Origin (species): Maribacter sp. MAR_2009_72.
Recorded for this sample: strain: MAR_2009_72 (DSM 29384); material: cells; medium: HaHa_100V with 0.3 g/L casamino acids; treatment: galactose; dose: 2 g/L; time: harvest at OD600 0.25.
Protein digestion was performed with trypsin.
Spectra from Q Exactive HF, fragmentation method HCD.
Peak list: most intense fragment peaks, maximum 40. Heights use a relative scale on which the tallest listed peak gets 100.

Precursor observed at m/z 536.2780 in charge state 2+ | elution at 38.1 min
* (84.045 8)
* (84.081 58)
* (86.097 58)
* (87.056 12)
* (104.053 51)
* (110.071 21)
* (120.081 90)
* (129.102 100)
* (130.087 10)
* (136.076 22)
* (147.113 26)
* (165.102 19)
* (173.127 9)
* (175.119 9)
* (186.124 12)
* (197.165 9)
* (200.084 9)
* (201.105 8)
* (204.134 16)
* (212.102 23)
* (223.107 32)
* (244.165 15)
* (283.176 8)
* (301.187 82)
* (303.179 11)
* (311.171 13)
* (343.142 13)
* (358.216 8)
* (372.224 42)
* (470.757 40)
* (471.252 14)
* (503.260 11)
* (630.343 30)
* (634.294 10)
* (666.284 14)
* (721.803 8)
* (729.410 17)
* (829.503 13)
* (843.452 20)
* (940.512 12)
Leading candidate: MPNVSLEPGK, probability 99%
PTMs: none | Precursor mass error: -1.5 ppm | Intensity explained: 60% | Backbone bonds with an ion: 7 of 9 | Precursor neutral mass: 1070.541 Da | Residues whose order the peaks leave open: S5-E7
Matched peaks:
* (84.045 8) <imm(E-H2O)>
* (84.081 58) <imm(K-NH3)>
* (86.097 58) <imm(L/I)>
* (87.056 12) <imm(N)>
* (104.053 51) <imm(M)>
* (110.071 21) <none>
* (120.081 90) <none>
* (129.102 100) <y1-H2O>
* (130.087 10) <y1-NH3>
* (136.076 22) <none>
* (147.113 26) <y1>
* (165.102 19) <none>
* (173.127 9) <none>
* (175.119 9) <none>
* (186.124 12) <y2-H2O>
* (197.165 9) <none>
* (200.084 9) <none>
* (201.105 8) <a2>
* (204.134 16) <y2>
* (212.102 23) <none>
* (223.107 32) <none>
* (244.165 15) <none>
* (283.176 8) <y3-H2O>
* (301.187 82) <y3>
* (303.179 11) <none>
* (311.171 13) <internal PNV>
* (343.142 13) <b3>
* (358.216 8) <none>
* (372.224 42) <none>
* (470.757 40) <y9²⁺>
* (471.252 14) <none>
* (503.260 11) <none>
* (630.343 30) <y6>
* (634.294 10) <none>
* (666.284 14) <none>
* (721.803 8) <none>
* (729.410 17) <y7>
* (829.503 13) <none>
* (843.452 20) <y8>
* (940.512 12) <y9>